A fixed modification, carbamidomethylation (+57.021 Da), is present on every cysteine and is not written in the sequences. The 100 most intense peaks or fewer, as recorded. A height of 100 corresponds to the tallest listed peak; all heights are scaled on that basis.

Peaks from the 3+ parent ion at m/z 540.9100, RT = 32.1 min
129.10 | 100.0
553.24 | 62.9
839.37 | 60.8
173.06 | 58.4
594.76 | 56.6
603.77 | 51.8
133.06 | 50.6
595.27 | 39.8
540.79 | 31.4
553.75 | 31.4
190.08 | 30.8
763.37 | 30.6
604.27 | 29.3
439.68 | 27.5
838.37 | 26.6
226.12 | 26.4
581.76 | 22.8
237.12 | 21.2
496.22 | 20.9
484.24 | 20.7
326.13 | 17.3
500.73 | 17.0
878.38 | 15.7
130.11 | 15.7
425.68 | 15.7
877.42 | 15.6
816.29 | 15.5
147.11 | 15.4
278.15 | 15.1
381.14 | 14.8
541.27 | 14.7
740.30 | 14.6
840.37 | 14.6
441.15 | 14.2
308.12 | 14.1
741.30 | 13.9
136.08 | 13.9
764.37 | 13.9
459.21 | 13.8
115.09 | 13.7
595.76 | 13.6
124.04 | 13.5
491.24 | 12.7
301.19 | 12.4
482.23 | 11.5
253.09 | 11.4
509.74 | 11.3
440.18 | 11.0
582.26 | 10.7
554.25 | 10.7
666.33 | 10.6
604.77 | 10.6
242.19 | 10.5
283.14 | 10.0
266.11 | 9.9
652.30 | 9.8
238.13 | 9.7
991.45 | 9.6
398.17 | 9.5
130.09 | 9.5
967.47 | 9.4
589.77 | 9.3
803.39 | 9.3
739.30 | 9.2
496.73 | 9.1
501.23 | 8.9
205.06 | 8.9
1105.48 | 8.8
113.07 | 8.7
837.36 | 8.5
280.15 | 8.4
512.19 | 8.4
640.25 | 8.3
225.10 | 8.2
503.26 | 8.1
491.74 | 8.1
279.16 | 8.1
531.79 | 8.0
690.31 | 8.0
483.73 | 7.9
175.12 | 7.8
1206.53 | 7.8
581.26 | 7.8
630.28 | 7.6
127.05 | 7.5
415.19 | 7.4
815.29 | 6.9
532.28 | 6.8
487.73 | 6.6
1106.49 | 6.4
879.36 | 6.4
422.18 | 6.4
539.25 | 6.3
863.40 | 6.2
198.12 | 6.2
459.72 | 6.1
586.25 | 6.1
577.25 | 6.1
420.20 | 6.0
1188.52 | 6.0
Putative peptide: GMHDAQTHLNTPQGN - 0.99
Modifications: none; Calculated monoisotopic mass: 1619.7111 Da; Error: -1.8 ppm; Intensity explained: 42%; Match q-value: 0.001; Precursor neutral mass: 1619.708 Da; Specificity: one end was not made by the enzyme; Residues the ladder does not order: G1-H3, T7-H8
Assignments:
- b10++, 553.24
- y2-NH3, 173.06
- b11-H2O++, 594.76
- b11++, 603.77
- y1, 133.06
- b11-H2O++ 13C, 595.27
- b10++ 13C, 553.75
- y2, 190.08
- b11++ 13C, 604.27
- b8++, 439.68
- b9++, 496.22
- b3, 326.13
- b4, 441.15
- b3-H2O, 308.12
- b11-H2O++ 13C2, 595.76
- y9++, 491.24
- b8++ 13C, 440.18
- b10++ 13C2, 554.25
- b11++ 13C2, 604.77
- int. PQG, 283.14
- b12++, 652.30
- b9, 991.45
- y4-NH3, 398.17
- b9++ 13C, 496.73
- b10, 1105.48
- b5, 512.19
- b6, 640.25
- b11, 1206.53
- y6, 630.28
- y4, 415.19
- b10 13C, 1106.49
- y8-NH3, 863.40
- b11-H2O, 1188.52

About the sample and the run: Species of origin: Segatella baroniae B14. Sample details: strain: B14; material: cells; medium: M2-B. enzyme=trypsin. MS instrument: Q Exactive HF | fragmentation: HCD.